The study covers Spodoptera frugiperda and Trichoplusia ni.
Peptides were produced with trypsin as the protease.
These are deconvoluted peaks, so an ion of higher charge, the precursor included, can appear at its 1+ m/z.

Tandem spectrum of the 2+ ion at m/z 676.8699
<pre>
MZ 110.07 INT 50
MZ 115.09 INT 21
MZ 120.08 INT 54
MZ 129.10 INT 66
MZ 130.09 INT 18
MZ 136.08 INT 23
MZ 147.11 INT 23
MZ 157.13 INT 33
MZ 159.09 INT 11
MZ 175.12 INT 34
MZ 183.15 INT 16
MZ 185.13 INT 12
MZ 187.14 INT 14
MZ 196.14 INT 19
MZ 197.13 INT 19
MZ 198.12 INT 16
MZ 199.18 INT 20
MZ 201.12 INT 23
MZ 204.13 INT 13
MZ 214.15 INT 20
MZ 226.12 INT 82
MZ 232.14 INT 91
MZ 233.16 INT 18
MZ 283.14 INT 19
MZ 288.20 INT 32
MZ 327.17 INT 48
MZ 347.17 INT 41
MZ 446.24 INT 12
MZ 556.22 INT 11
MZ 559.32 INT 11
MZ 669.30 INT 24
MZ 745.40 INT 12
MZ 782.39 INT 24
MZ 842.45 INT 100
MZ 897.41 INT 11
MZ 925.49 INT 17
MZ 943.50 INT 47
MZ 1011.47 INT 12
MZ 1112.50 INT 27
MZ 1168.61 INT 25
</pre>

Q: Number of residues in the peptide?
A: Number of residues: 12.

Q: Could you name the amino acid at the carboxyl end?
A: That is arginine (R).

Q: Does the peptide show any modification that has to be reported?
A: Yes. What should be reported: deamidation on N10.

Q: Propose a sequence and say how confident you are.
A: ALPQTPWLVN[+0.9840]GR
Confidence: secure, 99%

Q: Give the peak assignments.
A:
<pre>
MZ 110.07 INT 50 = ?
MZ 115.09 INT 21 = ?
MZ 120.08 INT 54 = ?
MZ 129.10 INT 66 = ?
MZ 130.09 INT 18 = ?
MZ 136.08 INT 23 = ?
MZ 147.11 INT 23 = ?
MZ 157.13 INT 33 = a2
MZ 159.09 INT 11 = W immonium
MZ 175.12 INT 34 = y1
MZ 183.15 INT 16 = ?
MZ 185.13 INT 12 = b2
MZ 187.14 INT 14 = ?
MZ 196.14 INT 19 = ?
MZ 197.13 INT 19 = ?
MZ 198.12 INT 16 = ?
MZ 199.18 INT 20 = ?
MZ 201.12 INT 23 = ?
MZ 204.13 INT 13 = ?
MZ 214.15 INT 20 = ?
MZ 226.12 INT 82 = ?
MZ 232.14 INT 91 = y2
MZ 233.16 INT 18 = ?
MZ 283.14 INT 19 = ?
MZ 288.20 INT 32 = ?
MZ 327.17 INT 48 = int. PQT
MZ 347.17 INT 41 = y3
MZ 446.24 INT 12 = y4
MZ 556.22 INT 11 = ?
MZ 559.32 INT 11 = y5
MZ 669.30 INT 24 = ?
MZ 745.40 INT 12 = y6
MZ 782.39 INT 24 = ?
MZ 842.45 INT 100 = y7
MZ 897.41 INT 11 = ?
MZ 925.49 INT 17 = y8-18
MZ 943.50 INT 47 = y8
MZ 1011.47 INT 12 = ?
MZ 1112.50 INT 27 = ?
MZ 1168.61 INT 25 = y10
</pre>

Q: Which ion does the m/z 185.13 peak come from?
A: m/z 185.13 is assigned as b2, that is, the first 2 residues (AL), charge 1+.